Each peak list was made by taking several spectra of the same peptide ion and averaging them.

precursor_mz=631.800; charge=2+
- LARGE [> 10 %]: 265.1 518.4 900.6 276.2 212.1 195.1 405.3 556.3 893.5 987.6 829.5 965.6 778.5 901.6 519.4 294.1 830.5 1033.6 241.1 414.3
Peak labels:
276.2 → y2+
405.3 → y3+
518.4 → y4+
778.5 → y6+
893.5 → y7+
212.1 → b2+
987.6 → b9+
1033.6 → y9-H2O+
195.1 → b2-NH3+
519.4 → y4+ isotope
Leading candidate: NPSADM[+15.9949]LLEEK (99%)
Mods: oxidation on M6
Backbone bonds with an ion: 6 of 10
Order not shown by the fragments: N1-P2, S3-A4, M6-L7, E10-K11

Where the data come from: Organism: Zea mays. Method used for fragmentation: HCD. Fragment m/z values are accurate only to about 0.5.